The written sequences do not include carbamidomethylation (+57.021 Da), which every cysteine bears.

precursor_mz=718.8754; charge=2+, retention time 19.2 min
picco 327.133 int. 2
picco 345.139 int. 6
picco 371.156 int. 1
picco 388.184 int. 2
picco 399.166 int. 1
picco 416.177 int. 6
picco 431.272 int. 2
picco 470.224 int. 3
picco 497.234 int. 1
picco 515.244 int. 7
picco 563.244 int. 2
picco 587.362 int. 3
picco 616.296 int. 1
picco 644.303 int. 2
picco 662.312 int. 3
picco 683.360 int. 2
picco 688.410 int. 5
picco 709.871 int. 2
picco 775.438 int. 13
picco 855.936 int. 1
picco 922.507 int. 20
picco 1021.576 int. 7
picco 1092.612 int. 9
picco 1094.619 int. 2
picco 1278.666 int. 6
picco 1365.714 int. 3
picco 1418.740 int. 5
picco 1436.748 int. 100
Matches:
- ASGEAVFSTGVAKGR, 0.99
Precursor mass error: -4.0 ppm | Matched intensity: 93% | Backbone bonds with an ion: 9 of 14 | From protein: TonB-dependent receptor (CCNA_03248, A0A0H3CB68) | Residues: 43-57
Assignments: {"1436.748": "p", "922.507": "y9", "775.438": "y8", "1092.612": "y11", "515.244": "b6", "1021.576": "y10", "1278.666": "y13", "345.139": "b4", "416.177": "b5", "688.410": "y7", "662.312": "b7", "1365.714": "y14", "587.362": "y6", "327.133": "b4-H2O", "431.272": "y4", "709.871": "p-H2O(2+)", "644.303": "b7-H2O", "683.360": "y14(2+)", "388.184": "a5", "497.234": "b6-H2O"}

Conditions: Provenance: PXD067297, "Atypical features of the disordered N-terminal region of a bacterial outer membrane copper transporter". The sample under study is from Caulobacter vibrioides NA1000. Recorded for this sample: strain: NA1000; medium: PYE. Digestion of the proteins employed trypsin. The measurements were made on timsTOF Pro.